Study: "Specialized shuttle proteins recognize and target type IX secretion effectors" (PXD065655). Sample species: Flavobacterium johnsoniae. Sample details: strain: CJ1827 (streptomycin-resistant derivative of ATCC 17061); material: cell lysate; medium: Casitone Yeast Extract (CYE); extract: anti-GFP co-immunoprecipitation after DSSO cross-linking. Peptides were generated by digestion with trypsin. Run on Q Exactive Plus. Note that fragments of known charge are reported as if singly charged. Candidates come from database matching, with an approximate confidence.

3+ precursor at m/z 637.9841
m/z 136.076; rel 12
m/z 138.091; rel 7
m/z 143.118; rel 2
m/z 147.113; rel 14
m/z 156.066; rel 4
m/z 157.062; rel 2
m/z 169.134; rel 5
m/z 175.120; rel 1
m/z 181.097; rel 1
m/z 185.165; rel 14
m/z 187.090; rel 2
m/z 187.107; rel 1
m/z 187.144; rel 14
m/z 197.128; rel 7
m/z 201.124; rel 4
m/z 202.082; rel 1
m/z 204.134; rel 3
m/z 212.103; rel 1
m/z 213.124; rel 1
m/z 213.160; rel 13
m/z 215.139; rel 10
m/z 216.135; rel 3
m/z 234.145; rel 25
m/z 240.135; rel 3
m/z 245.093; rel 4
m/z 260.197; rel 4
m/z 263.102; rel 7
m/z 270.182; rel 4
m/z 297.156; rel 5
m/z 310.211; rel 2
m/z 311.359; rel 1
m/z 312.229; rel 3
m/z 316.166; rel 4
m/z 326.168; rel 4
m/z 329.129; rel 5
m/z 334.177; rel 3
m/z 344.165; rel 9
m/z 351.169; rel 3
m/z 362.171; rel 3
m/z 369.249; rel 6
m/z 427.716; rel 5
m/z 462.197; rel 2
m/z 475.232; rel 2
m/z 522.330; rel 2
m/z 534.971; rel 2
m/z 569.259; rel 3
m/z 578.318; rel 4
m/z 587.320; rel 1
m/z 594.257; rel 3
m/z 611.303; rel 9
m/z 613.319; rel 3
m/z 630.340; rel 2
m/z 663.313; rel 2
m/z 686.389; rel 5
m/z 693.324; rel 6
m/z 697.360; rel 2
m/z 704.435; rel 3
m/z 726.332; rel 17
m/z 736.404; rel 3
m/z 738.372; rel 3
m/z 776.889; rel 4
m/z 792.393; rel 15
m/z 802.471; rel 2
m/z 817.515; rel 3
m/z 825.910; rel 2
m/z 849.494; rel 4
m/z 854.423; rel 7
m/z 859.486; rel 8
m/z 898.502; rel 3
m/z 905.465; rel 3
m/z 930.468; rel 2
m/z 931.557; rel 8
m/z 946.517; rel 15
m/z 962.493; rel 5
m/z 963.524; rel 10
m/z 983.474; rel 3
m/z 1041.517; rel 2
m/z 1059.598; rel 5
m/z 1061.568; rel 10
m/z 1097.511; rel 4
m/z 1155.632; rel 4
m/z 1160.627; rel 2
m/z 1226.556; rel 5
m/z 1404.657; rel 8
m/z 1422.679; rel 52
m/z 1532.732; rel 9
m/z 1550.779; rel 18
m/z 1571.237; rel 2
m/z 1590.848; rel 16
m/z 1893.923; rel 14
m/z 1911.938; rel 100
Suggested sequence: [+27.9949]-FSVKPVENEKDTFESK
Estimated confidence: 0.70
Close rivals: FS[+27.9949]VKPVENEKDTFESK (prob. 0.20)
Neutral mass: 1910.930 Da
Interpreted peaks (top candidate):
m/z 147.113: y(1)
m/z 216.135: y(2)-H2O
m/z 234.145: y(2)
m/z 245.093: b(2)-H2O
m/z 263.102: b(2)
m/z 334.177: a(3)
m/z 344.165: b(3)-H2O
m/z 362.171: b(3)
m/z 427.716: y(7)(2+)
m/z 569.259: int. PVENE
m/z 587.320: b(5)
m/z 611.303: y(5)
m/z 663.313: y(11)(2+)
m/z 686.389: b(6)
m/z 726.332: y(6)
m/z 854.423: y(7)
m/z 983.474: y(8)
m/z 1097.511: y(9)
m/z 1226.556: y(10)
m/z 1404.657: y(12)-H2O
m/z 1422.679: y(12)
m/z 1532.732: b(13)-NH3
m/z 1550.779: y(13)
m/z 1911.938: p